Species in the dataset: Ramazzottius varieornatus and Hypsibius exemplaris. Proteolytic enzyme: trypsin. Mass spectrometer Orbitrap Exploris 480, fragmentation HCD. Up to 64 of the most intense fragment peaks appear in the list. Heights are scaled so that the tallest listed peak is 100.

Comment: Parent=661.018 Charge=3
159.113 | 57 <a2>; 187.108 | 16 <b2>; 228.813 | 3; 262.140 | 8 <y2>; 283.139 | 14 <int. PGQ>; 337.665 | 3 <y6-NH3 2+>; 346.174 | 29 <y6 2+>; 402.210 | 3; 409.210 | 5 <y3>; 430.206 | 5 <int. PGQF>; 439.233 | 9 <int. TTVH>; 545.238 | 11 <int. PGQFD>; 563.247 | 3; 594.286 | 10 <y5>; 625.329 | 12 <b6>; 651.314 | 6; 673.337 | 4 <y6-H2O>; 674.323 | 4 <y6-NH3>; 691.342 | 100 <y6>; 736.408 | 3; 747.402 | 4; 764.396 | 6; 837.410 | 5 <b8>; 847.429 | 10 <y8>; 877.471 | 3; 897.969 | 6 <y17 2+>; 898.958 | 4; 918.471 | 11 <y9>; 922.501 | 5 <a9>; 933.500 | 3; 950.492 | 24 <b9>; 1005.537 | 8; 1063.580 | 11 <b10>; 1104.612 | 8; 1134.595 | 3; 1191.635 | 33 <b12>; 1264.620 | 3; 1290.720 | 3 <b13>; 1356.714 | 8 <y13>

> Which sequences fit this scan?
{"SVTTVHPDILAGVPGQFDK": 0.99}